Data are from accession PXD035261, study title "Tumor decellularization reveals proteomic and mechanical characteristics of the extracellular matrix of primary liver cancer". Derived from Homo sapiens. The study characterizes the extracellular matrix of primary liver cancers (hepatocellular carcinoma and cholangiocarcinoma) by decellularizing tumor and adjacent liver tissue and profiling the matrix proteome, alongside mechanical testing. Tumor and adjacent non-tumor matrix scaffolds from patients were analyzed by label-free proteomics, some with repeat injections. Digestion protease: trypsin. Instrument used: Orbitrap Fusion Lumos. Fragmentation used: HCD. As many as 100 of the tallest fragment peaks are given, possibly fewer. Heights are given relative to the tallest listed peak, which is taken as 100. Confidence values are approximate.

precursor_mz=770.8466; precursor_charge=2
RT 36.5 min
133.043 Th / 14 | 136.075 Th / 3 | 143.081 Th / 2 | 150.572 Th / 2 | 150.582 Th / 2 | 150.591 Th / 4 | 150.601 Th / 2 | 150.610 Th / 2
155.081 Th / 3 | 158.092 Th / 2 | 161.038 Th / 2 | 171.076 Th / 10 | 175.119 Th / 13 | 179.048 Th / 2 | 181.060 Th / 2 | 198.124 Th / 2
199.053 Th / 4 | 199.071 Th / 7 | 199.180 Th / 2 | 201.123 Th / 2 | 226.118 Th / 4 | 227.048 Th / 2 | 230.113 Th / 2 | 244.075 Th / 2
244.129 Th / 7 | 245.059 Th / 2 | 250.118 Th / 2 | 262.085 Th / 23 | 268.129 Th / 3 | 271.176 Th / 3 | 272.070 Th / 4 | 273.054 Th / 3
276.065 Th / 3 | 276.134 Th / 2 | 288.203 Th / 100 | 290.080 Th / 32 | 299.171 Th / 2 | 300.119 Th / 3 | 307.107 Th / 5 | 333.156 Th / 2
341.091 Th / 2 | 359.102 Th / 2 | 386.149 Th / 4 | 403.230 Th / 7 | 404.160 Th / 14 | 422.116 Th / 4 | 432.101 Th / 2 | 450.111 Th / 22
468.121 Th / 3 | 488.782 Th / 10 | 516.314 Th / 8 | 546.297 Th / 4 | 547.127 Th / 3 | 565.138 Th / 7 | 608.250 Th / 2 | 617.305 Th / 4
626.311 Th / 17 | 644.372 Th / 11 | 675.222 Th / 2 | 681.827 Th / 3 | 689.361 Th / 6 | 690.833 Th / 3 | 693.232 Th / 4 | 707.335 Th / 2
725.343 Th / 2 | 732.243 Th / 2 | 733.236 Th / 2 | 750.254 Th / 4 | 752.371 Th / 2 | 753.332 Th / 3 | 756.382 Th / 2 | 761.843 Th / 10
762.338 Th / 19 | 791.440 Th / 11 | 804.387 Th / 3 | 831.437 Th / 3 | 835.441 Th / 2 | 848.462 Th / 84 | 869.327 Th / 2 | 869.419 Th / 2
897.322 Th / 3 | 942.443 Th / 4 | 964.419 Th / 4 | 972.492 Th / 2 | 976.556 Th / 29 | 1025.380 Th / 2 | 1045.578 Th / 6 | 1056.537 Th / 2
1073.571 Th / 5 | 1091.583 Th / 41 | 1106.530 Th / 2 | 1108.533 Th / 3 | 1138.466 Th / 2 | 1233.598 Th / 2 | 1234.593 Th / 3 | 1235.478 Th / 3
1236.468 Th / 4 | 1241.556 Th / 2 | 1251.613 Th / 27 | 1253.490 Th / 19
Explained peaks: y1 (175.119), y2 (288.203), y3 (403.230), y4 (516.314), y5 (644.372), y6 (791.440), y7 (848.462), y8 (976.556), y8²⁺ (488.782), y9 (1091.583), y9²⁺ (546.297), y10 (1251.613), y10²⁺ (626.311), y11²⁺ (690.833), b2 (290.080), b3 (450.111), b4 (565.138), b5 (693.232), b6 (750.254), b7 (897.322), b8 (1025.380), b9 (1138.466), b10 (1253.490), y1-NH3 (158.092), y2-NH3 (271.176), y7-NH3 (831.437), y9-H2O (1073.571), y10-H2O (1233.598), y10-NH3 (1234.593), y10-H2O²⁺ (617.305), y11-H2O²⁺ (681.827), b2-H2O (272.070), b3-H2O (432.101), b4-H2O (547.127), b5-H2O (675.222), b6-H2O (732.243), b10-H2O (1235.478), b10-NH3 (1236.468), a1 (133.043), a2 (262.085), a3 (422.116), a7 (869.327), p-H2O²⁺ (761.843), p-NH3²⁺ (762.338), int N(+0.98)K (244.129), int C(+57.02)N(+0.98) (276.065), int FQ (276.134), int GFQ (333.156), int C(+57.02)N(+0.98)K (404.160)
Likeliest peptide: C(+57.02)EC(+57.02)N(+0.98)KGFQLDLR
Chance of being right: 99%
Mods: carbamidomethylation on C1, carbamidomethylation on C3 and deamidation on N4
Molecular formula: C63H101N19O22S2
Calculated mass: 1539.6810 Da
Matched intensity: 81%
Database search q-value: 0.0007
Taxon: Homo sapiens
Neutral mass: 1539.679 Da